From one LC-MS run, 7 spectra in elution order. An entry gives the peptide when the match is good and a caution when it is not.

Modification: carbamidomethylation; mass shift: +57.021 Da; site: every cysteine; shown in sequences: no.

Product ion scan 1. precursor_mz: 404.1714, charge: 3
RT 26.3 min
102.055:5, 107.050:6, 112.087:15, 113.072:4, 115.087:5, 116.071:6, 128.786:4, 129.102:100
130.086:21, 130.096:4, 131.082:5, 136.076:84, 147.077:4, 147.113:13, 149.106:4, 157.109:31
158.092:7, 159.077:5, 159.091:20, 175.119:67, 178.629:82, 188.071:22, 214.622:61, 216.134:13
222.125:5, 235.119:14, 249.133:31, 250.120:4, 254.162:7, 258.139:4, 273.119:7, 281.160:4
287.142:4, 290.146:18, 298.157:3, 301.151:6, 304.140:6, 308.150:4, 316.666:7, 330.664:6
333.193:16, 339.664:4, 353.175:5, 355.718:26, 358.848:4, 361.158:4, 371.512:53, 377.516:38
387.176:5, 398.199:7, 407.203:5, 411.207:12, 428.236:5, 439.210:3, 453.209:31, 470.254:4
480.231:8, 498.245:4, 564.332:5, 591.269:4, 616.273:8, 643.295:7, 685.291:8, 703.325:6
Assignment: RRDS(+79.97)YYDR (0.99)
Calculated mass: 1209.4928 Da | Matched intensity: 45% | Protein's organism: Homo sapiens | Observed mass: 1209.492 Da | Order not fixed by the main ion series: none
Peak identities: {"136.076": "imm. Y", "175.119": "y1", "214.622": "b3^2", "371.512": "prec-H3PO4^3", "157.109": "b2^2", "453.209": "y3", "249.133": "b4-H3PO4^2", "290.146": "y2", "112.087": "imm. R-NH3", "411.207": "b3-NH3", "685.291": "y5-H3PO4", "616.273": "y4", "158.092": "y1-NH3", "273.119": "y2-NH3", "330.664": "b5-H3PO4^2", "428.236": "b3"}

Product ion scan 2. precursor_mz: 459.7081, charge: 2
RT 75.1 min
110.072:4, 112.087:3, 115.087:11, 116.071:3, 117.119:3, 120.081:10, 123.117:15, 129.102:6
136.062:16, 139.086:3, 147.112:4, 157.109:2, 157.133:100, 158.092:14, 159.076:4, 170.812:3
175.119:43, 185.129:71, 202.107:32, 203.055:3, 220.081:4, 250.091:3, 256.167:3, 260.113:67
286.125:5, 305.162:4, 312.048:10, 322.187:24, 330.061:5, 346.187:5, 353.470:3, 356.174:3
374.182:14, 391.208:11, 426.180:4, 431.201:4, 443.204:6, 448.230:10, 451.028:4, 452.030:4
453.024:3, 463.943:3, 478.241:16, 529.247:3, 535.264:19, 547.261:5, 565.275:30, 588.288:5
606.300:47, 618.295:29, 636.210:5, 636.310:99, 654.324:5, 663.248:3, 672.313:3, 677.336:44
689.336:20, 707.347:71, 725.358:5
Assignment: IAASSS(+79.97)FR (0.55); alternatively IAASS(+79.97)SFR (0.35); alternatively IAAS(+79.97)SSFR (0.10)
Protein's organism: Homo sapiens | Observed mass: 917.402 Da
Peak identities (best match): {"157.133": "a2", "636.310": "y6-H3PO4", "707.347": "y7-H3PO4", "185.129": "b2", "175.119": "y1", "565.275": "y5-H3PO4", "322.187": "y2", "478.241": "y4-H3PO4", "158.092": "y1-NH3", "391.208": "y3-H3PO4", "120.081": "imm. F", "159.076": "int. AS", "305.162": "y2-NH3", "112.087": "imm. R-NH3", "256.167": "b3", "663.248": "y5", "157.109": "y1-H2O"}

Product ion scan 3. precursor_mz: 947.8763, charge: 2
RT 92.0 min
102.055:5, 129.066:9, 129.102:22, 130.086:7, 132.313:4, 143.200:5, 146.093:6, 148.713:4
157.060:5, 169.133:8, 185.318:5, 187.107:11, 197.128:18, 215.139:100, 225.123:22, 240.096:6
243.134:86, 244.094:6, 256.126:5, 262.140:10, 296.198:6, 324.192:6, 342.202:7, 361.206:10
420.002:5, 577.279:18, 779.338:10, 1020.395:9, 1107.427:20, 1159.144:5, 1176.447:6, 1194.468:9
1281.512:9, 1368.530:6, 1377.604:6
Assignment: ELVSSSSSGS(+79.97)DSDSEVDK (0.65); alternatively ELVSSSSS(+79.97)GSDSDSEVDK (0.25)
Protein's organism: Homo sapiens | Observed mass: 1893.738 Da
Peak identities (best match): {"215.139": "a2", "243.134": "b2", "225.123": "b2-H2O", "129.102": "y1-H2O", "1107.427": "y11-H3PO4", "577.279": "y5", "187.107": "int. VS", "361.206": "y3", "262.140": "y2", "779.338": "y7", "1020.395": "y10-H3PO4", "1194.468": "y12-H3PO4", "1281.512": "y13-H3PO4", "130.086": "y1-NH3", "342.202": "b3", "324.192": "b3-H2O", "1368.530": "y14-H3PO4", "102.055": "a1"}

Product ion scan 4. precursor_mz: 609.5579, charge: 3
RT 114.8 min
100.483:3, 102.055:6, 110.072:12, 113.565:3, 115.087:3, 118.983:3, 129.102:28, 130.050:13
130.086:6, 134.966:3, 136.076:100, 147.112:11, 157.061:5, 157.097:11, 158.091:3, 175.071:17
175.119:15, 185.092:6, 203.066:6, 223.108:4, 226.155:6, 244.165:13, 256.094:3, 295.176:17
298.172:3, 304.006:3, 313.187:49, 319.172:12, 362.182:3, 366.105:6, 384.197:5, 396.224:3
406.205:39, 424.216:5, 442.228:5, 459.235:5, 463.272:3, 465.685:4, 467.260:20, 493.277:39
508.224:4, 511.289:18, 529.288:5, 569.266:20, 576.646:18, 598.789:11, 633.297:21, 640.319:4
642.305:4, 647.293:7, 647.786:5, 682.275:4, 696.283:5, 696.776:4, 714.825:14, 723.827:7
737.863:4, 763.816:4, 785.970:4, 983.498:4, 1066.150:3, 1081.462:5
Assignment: DSYS(+79.97)S(+79.97)SRSDLYSSGR (0.25); alternatively DSYS(+79.97)SSRS(+79.97)DLYSSGR (0.25); alternatively DSYS(+79.97)SS(+79.97)RSDLYSSGR (0.20); alternatively DSY(+79.97)SSSRS(+79.97)DLYSSGR (0.10)
Observed mass: 1825.652 Da
Peak identities (best match): {"136.076": "imm. Y", "406.205": "y4", "569.266": "y5", "175.071": "a2", "175.119": "y1", "319.172": "y3", "598.789": "y11-H3PO4^2", "203.066": "b2", "763.816": "y13-H3PO4^2", "158.091": "y1-NH3"}

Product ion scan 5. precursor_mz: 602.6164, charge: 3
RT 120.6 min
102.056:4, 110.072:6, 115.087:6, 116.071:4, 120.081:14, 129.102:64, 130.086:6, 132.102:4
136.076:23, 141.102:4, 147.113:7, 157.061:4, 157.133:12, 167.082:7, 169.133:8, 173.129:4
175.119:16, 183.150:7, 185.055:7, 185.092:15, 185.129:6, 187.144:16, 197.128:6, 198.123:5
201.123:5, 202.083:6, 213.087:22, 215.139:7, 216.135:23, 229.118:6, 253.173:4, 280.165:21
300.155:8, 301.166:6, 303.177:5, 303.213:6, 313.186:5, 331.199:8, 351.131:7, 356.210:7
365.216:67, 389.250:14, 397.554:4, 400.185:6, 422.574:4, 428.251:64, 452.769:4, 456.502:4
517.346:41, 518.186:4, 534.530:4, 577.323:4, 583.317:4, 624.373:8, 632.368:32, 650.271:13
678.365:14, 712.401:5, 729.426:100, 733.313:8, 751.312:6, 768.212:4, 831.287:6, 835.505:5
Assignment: SKS(+79.97)DSYTLDPDTLRK (0.45); alternatively SKSDS(+79.97)YTLDPDTLRK (0.25); alternatively S(+79.97)KSDSYTLDPDTLRK (0.15); alternatively SKSDSYT(+79.97)LDPDTLRK (0.05)
Protein's organism: Homo sapiens | Observed mass: 1804.827 Da
Peak identities (best match): {"729.426": "y6", "365.216": "y6^2", "129.102": "y1-H2O", "517.346": "y4", "632.368": "y5", "136.076": "imm. Y", "216.135": "b2", "213.087": "int. DP", "187.144": "int. TL-CO", "185.092": "int. DP-CO", "147.113": "y1", "356.210": "y6-H2O^2", "215.139": "int. TL", "831.287": "b7-H2O", "197.128": "int. TL-H2O", "130.086": "y1-NH3", "229.118": "int. LD", "303.213": "y2", "400.185": "b4-H3PO4", "201.123": "int. LD-CO", "712.401": "y6-NH3", "198.123": "b2-H2O", "583.317": "int. PDTLR"}

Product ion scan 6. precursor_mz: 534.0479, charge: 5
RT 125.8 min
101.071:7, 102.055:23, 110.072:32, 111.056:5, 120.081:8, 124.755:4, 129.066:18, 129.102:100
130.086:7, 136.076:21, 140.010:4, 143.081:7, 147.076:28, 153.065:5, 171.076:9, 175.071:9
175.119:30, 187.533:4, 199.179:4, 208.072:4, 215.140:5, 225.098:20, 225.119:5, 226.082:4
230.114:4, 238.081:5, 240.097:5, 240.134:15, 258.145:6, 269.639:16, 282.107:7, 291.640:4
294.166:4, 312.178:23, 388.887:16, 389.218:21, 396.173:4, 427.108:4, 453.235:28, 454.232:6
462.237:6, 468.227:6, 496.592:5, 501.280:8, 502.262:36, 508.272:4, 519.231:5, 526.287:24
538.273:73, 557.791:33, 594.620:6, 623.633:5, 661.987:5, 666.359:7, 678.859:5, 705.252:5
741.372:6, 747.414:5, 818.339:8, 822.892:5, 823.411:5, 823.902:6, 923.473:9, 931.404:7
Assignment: SSS(+79.97)TELLSHYDSDIKEQKPEHR (0.30); alternatively SSSTELLS(+79.97)HYDSDIKEQKPEHR (0.30); alternatively SSST(+79.97)ELLSHYDSDIKEQKPEHR (0.25); alternatively SSSTELLSHY(+79.97)DSDIKEQKPEHR (0.05)
Protein's organism: Homo sapiens | Observed mass: 2665.203 Da
Peak identities (best match): {"538.273": "y4", "110.072": "imm. H", "175.119": "y1", "147.076": "a2", "453.235": "y7-H2O^2", "526.287": "y8^2", "102.055": "imm. E", "312.178": "y2", "389.218": "y9^3 M+1", "136.076": "imm. Y", "225.098": "int. SH", "388.887": "y9^3", "269.639": "y4^2", "240.134": "int. KE-H2O", "175.071": "b2", "923.473": "y7", "666.359": "y5", "101.071": "imm. Q", "741.372": "y12^2", "594.620": "y14^3", "462.237": "y7^2", "258.145": "int. KE", "623.633": "y15^3", "822.892": "y13^2", "294.166": "y2-H2O"}

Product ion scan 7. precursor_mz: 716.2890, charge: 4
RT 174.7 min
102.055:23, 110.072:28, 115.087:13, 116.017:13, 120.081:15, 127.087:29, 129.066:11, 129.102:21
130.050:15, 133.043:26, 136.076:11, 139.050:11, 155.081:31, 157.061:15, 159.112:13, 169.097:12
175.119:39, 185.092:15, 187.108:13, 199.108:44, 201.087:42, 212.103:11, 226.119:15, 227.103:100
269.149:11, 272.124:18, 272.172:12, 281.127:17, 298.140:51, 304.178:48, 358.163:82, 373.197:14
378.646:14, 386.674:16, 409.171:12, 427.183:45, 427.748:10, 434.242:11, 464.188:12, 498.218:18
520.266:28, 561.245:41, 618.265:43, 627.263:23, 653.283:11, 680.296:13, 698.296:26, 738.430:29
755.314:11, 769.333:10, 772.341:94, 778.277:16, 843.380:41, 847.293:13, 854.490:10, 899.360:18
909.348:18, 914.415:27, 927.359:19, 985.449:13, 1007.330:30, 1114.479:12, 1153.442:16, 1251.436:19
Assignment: RFS(+79.97)FCCSPEPEAEAEAAAGPGPCER (0.99)
Calculated mass: 2861.1245 Da | Matched intensity: 78% | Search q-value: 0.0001 | Protein's organism: Homo sapiens | Observed mass: 2861.127 Da | Order not fixed by the main ion series: R1-F2, S3-C5, C6-E9, P10-A14, C23-E24
Peak identities: {"227.103": "int. PE", "772.341": "y7", "358.163": "y6^2", "298.140": "int. PEA", "304.178": "b2", "427.183": "int. EPEA", "199.108": "int. PE-CO", "618.265": "y5", "201.087": "int. EA", "843.380": "y8", "561.245": "y4", "175.119": "y1", "155.081": "int. GP", "1007.330": "b7-H2O", "127.087": "int. GP-CO", "520.266": "b4-H3PO4", "914.415": "y9", "698.296": "y6-NH3", "133.043": "imm. C(cam)", "102.055": "imm. E", "627.263": "int. PEAEAE", "927.359": "b7-H3PO4", "1251.436": "b9", "498.218": "int. PEAEA", "272.124": "y4-H2O^2", "281.127": "y4^2", "1153.442": "b9-H3PO4", "386.674": "y7^2", "778.277": "b5", "185.092": "int. SP", "226.119": "int. AGP", "120.081": "imm. F", "373.197": "b3-H3PO4", "680.296": "b5-H3PO4", "985.449": "y10", "464.188": "y3", "1114.479": "y11", "129.066": "int. AG", "212.103": "int. GPG", "755.314": "y7-NH3", "653.283": "int. PEPEAE"}

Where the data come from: The origin of the sample is Homo sapiens. Cells lysed in guanidine HCl, trypsin digested, desalted on C18, phosphopeptides enriched by Fe3+-IMAC; nanoLC 3.5 h gradient on C18, Q Exactive Plus, data-dependent HCD, label-free. The sample: health: multiple myeloma; strain: MM.1S; extract: phosphopeptide enrichment (Fe3+-IMAC). Digestion of the proteins employed trypsin. The spectra come from Q Exactive Plus, and fragmentation was by HCD.